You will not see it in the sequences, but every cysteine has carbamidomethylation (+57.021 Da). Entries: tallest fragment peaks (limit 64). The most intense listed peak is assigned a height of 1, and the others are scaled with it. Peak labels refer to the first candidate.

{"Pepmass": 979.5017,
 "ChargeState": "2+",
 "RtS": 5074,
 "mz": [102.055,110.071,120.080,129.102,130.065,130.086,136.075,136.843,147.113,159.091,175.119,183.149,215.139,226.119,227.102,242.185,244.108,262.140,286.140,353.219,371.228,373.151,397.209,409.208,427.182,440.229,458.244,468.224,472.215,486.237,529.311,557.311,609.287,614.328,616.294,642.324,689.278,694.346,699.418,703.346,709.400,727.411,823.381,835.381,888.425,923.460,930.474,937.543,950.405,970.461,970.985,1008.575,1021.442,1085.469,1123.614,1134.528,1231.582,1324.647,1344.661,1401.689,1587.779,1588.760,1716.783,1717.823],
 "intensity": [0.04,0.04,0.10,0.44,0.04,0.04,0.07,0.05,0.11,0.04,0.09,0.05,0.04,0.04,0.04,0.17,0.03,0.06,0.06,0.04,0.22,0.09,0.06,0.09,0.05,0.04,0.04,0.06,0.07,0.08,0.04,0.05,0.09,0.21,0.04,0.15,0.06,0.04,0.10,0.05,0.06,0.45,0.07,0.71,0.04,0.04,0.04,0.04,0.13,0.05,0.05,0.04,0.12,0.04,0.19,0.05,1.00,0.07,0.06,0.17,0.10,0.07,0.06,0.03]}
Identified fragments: E immonium = 102.055 | F immonium = 120.080 | y1-H2O = 129.102 | y1-NH3 = 130.086 | y1 = 147.113 | W immonium = 159.091 | int. PE = 227.102 | b2 = 242.185 | int. WG = 244.108 | y2 = 262.140 | b3-H2O = 353.219 | b3 = 371.228 | int. EWG = 373.151 | int. PIAD = 397.209 | y3 = 409.208 | int. PEAE = 427.182 | a4 = 529.311 | b4 = 557.311 | y5 = 609.287 | b5 = 614.328 | y11 2+ = 616.294 | int. PEAEFD = 689.278 | a6 = 699.418 | b6-H2O = 709.400 | b6 = 727.411 | y7 = 835.381 | b8 = 937.543 | y8 = 950.405 | p-NH3 2+ = 970.985 | b9 = 1008.575 | y9 = 1021.442 | b10 = 1123.614 | y10 = 1134.528 | y11 = 1231.582 | y12 = 1344.661 | y13 = 1401.689 | y14 = 1587.779
Leading candidate: LKEWGLPIADPEAEFDK
Estimated probability: 99%
Next best: -
Chemical formula: C91H136N20O28
Monoisotopic mass: 1956.9833 Da
Mass error: +2.8 ppm
Bonds covered: 13 of 16
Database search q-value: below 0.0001
Species: Marchantia polymorpha
Residues the ladder does not order: L1-K2, P11-E12, A13-E14

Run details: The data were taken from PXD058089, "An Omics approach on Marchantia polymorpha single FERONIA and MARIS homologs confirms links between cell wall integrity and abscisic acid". Organism of origin: Marchantia polymorpha. Sample conditions: run type: fraction series; material: thallus with rhizoids; pooled conditions: Tak-1, Tak-2, Mpfer-1, Mpmri-1; extract: strong cation exchange fractionation; fraction: SCX fraction 8. The proteins underwent trypsin digestion. Spectra were acquired by HCD fragmentation; the instrument was Q Exactive Plus.